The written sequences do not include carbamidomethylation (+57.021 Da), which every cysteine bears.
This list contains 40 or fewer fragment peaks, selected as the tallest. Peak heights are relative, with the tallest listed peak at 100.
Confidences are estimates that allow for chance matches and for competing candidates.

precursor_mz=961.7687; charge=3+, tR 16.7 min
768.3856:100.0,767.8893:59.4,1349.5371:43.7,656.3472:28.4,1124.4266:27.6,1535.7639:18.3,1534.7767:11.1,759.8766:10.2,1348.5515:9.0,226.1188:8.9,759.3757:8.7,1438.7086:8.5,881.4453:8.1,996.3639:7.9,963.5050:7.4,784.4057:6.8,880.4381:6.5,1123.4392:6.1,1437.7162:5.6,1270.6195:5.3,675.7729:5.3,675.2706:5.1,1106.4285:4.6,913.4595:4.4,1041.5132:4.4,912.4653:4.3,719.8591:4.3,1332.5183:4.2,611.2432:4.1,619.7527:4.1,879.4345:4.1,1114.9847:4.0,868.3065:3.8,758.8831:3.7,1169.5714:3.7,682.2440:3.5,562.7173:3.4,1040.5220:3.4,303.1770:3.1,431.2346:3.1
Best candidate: AGDEN[+0.9840]GHGEQQPQPPATQQQQPQQQR
Conf.: near certain
Close rivals: none
Modifications: deamidation on N5 | Chemical formula: C116H179N41O46 | Explained intensity: 81% | Cleavages seen: 13 of 25 | Neutral mass: 2882.284 Da
Labelled peaks: 303.1770 y2 | 431.2346 y3 | 656.3472 y5 | 784.4057 y6 | 912.4653 y7 | 1040.5220 y8 | 1437.7162 y12 | 1534.7767 y13 | 767.8893 y13(2+) | 880.4381 y15(2+) | 682.2440 b7 | 868.3065 b9 | 996.3639 b10 | 1124.4266 b11 | 562.7173 b11(2+) | 611.2432 b12(2+) | 1349.5371 b13 | 675.2706 b13(2+) | 758.8831 y13-18(2+) | 759.3757 y13-17(2+) | 1332.5183 b13-17 | 226.1188 int(QP) | 675.7729 b13(2+) M+1 | 759.8766 y13-17(2+) M+1 | 768.3856 y13(2+) M+1 | 1438.7086 y12 M+1

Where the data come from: Sample organism: Homo sapiens. Conditions of this sample: run type: fraction series; strain: Jurkat; material: cell lysate; extract: ubiquitinated peptides (COFRADIC enrichment); method: Q Exactive. The spectra were recorded with HCD fragmentation.